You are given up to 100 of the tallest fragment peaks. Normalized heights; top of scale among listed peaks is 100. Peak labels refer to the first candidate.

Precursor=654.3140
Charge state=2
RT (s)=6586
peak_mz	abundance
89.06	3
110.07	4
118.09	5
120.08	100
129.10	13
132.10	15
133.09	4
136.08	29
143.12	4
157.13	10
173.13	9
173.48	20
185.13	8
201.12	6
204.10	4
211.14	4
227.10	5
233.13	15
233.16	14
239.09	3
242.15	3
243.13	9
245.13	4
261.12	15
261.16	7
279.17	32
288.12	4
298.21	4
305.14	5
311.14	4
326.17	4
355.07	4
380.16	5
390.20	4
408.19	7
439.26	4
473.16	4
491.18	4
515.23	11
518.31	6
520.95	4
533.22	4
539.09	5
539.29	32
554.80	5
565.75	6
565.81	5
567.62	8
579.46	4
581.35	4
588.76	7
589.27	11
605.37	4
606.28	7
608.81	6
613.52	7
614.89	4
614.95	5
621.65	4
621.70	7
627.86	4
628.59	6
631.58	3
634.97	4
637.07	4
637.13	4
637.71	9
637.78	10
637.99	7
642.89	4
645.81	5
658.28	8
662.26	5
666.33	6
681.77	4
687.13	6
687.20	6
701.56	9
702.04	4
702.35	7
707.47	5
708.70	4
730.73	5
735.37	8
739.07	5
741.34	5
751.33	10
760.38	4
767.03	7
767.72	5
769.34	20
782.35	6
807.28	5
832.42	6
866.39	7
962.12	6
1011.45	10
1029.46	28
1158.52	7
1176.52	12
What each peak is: imm. F (120.08) | y4 (539.29) | y2 (279.17) | imm. Y (136.08) | b8 (1029.46) | b6 (769.34) | int(YP-CO) (233.13) | int(YP) (261.12) | y1 (132.10) | a2 (233.16) | b9 (1176.52) | b6-H2O (751.33) | b8-H2O (1011.45) | int(LE) (243.13) | b9-H2O (1158.52) | b5 (606.28) | b7 (866.39) | y5 (702.35) | int(PYF) (408.19) | b2 (261.16) | a6 (741.34) | int(YF) (311.14) | b3 (390.20)
Proposed peptide: FLEESYPYFL
Estimated confidence: firm
PTMs: none
Monoisotopic mass: 1306.6122 Da
Precursor error: +1.0 ppm
Cleavages seen: 7 of 9
Source protein: Probable ATP-dependent RNA helicase DDX60 (DDX60, Q8IY21)
Residues: 134-143
Measured neutral mass: 1306.613 Da
Order taken from the database: F1-L2, E4-S5

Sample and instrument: The sample comes from Homo sapiens. Recorded for this sample: run type: fraction series; strain: SK-N-MC expressing HLA-A*02:01; material: cells; health: Ewing sarcoma; treatment: interferon gamma; dose: 100 IU/mL; time: 24 h; extract: HLA class I peptides (bb7.2 immunoprecipitation); fraction: 9. The spectra come from peptides that were not subjected to protease digestion. Instrument = Orbitrap Fusion; fragmentation = HCD.